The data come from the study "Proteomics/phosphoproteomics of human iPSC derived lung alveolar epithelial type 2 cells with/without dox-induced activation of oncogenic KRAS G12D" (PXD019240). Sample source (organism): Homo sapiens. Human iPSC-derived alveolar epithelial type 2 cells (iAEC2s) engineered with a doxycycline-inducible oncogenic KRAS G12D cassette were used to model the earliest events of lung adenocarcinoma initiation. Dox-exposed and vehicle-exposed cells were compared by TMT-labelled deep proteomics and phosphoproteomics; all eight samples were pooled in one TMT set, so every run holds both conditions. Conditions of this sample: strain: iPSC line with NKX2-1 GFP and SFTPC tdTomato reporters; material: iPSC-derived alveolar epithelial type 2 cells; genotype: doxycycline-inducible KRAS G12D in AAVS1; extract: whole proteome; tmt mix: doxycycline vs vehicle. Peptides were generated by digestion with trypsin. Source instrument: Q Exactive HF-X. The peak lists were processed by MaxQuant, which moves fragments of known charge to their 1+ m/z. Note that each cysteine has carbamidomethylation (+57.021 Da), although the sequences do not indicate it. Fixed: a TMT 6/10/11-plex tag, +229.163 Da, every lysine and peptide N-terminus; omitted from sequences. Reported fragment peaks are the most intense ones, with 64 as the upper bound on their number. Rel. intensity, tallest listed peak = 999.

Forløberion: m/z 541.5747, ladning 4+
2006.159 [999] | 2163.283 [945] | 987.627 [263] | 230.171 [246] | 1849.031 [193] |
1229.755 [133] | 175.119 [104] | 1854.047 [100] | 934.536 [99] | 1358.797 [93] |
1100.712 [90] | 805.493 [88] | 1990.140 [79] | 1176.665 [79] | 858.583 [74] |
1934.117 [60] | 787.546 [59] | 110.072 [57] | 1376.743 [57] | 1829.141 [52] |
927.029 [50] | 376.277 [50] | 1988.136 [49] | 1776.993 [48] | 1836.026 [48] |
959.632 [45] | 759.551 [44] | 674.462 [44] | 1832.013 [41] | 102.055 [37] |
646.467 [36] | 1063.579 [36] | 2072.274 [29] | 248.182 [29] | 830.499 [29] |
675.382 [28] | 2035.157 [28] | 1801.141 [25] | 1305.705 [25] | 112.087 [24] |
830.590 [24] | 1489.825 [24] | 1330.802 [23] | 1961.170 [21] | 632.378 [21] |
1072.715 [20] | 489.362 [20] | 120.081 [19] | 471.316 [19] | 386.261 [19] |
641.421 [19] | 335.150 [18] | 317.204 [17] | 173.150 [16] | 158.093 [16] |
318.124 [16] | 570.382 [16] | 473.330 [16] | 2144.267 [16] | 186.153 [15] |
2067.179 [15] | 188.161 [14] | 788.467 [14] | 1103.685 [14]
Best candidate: SKLAEIEEIKCR
Match probability: 0.99
Calculated mass: 2162.2702 Da
Organism: Homo sapiens
Residues whose order the peaks leave open: I9-K10
Peak assignments:
2006.159 [999] = n/a | 2163.283 [945] = precursor | 987.627 [263] = b5 | 230.171 [246] = whole tag | 1849.031 [193] = n/a |
1229.755 [133] = b7 | 175.119 [104] = y1 | 1854.047 [100] = n/a | 934.536 [99] = y5 | 1358.797 [93] = b8 |
1100.712 [90] = b6 | 805.493 [88] = y4 | 1990.140 [79] = n/a | 1176.665 [79] = y7 | 858.583 [74] = b4 |
1934.117 [60] = n/a | 787.546 [59] = b3 | 110.072 [57] = n/a | 1376.743 [57] = y9 | 1829.141 [52] = b10 |
927.029 [50] = n/a | 376.277 [50] = n/a | 1988.136 [49] = n/a | 1776.993 [48] = n/a | 1836.026 [48] = n/a |
959.632 [45] = a5 | 759.551 [44] = a3 | 674.462 [44] = b2 | 1832.013 [41] = n/a | 102.055 [37] = immonium E |
646.467 [36] = a2 | 1063.579 [36] = y6 | 2072.274 [29] = n/a | 248.182 [29] = n/a | 830.499 [29] = n/a |
675.382 [28] = y3-NH3 | 2035.157 [28] = n/a | 1801.141 [25] = a10 | 1305.705 [25] = y8 | 112.087 [24] = immonium R-NH3 |
830.590 [24] = a4 | 1489.825 [24] = y10 | 1330.802 [23] = a8 | 1961.170 [21] = n/a | 632.378 [21] = n/a |
1072.715 [20] = a6 | 489.362 [20] = n/a | 120.081 [19] = n/a | 471.316 [19] = n/a | 386.261 [19] = n/a |
641.421 [19] = n/a | 335.150 [18] = y2 | 317.204 [17] = b1 | 173.150 [16] = n/a | 158.093 [16] = y1-NH3 |
318.124 [16] = y2-NH3 | 570.382 [16] = n/a | 473.330 [16] = n/a | 2144.267 [16] = n/a | 186.153 [15] = n/a |
2067.179 [15] = n/a | 188.161 [14] = n/a | 788.467 [14] = y4-NH3 | 1103.685 [14] = n/a